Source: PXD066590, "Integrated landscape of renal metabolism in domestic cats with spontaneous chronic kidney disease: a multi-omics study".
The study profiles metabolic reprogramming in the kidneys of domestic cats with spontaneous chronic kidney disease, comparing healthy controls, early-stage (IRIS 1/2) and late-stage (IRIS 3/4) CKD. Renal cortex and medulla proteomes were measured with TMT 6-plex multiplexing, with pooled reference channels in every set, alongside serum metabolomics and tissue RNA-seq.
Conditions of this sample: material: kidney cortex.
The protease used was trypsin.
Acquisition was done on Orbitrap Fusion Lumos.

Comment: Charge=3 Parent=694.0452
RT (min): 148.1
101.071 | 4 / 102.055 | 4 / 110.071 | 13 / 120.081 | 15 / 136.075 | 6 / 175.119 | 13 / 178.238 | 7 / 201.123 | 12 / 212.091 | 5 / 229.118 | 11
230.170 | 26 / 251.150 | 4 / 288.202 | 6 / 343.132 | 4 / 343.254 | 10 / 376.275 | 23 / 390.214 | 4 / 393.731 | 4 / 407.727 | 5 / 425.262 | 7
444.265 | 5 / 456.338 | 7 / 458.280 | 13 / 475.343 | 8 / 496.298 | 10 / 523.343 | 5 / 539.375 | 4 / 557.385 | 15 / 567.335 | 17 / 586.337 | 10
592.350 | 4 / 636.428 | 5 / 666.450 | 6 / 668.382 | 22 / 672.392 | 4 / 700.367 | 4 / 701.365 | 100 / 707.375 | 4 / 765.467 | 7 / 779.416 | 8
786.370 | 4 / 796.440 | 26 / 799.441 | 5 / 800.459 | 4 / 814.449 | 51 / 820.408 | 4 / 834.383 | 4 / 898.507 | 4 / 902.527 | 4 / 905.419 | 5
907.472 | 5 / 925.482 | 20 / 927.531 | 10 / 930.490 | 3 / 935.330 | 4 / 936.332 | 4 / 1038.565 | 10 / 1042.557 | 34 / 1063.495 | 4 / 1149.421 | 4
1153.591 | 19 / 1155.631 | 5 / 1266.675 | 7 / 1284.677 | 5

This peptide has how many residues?
Its length is 16 residues.

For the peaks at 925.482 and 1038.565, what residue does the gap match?
That is a gap of 113.083, so it matches leucine or isoleucine (L/I) (residue mass 113.084).

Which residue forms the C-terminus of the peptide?
Arginine, R.

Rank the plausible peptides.
[TMT6plex]-LDQDIIDLEQTAAHLR
Estimated probability: 99%
Alternative assignments: none in contention

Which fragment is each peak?
immonium Q = 101.071, immonium E = 102.055, immonium H = 110.071, y1+ = 175.119, internal DI-CO = 201.123, internal DI = 229.118, tag ion = 230.170, internal HL = 251.150, y2+ = 288.202, b1+ = 343.254, y7-NH3++ = 390.214, y3+ = 425.262, b2+ = 458.280, y4+ = 496.298, y5+ = 567.335, b3+ = 586.337, y6+ = 668.382, b4+ = 701.365, y7-NH3+ = 779.416, y7+ = 796.440, b5+ = 814.449, y8-H2O+ = 907.472, y8+ = 925.482, b6+ = 927.531, y9+ = 1038.565, b7+ = 1042.557, y10+ = 1153.591, y11+ = 1266.675, b9+ = 1284.677

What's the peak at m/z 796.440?
m/z 796.440: y7+, the last 7 residues (QTAAHLR), charge 1+.

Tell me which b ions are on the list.
b1, b2, b3, b4, b5, b6, b7 and b9.